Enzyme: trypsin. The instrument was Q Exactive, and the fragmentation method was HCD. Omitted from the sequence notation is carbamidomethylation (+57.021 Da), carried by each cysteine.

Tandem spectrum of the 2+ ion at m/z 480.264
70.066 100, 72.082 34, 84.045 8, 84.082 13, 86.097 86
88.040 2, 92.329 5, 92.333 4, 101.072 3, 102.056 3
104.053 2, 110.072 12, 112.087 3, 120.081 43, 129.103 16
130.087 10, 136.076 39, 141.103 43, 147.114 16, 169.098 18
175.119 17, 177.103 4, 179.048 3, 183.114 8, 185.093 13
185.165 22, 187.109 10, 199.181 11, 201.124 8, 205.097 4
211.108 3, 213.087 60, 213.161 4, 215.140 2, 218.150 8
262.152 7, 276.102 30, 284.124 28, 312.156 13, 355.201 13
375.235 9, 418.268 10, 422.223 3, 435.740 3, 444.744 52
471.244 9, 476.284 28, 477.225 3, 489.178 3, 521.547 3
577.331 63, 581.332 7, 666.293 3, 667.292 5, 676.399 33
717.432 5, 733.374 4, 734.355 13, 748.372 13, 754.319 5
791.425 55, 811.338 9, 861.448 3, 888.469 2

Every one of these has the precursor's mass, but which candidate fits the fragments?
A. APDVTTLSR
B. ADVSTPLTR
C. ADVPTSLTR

A fits best. b and y ions matched to peaks: 10 for A, 3 for B and 5 for C.

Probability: 99%
Peak annotations: {"70.066": "P immonium", "72.082": "V immonium", "86.097": "L/I immonium", "88.040": "D immonium", "112.087": "R-NH3 immonium", "141.103": "a2", "169.098": "b2", "175.119": "y1", "183.114": "internal VT-H2O", "185.093": "internal PD-CO", "201.124": "internal VT", "213.087": "internal PD", "215.140": "internal TL", "262.152": "y2", "284.124": "b3", "312.156": "internal PDV", "375.235": "y3", "435.740": "y8-H2O++", "444.744": "y8++", "476.284": "y4", "577.331": "y5", "676.399": "y6", "791.425": "y7"}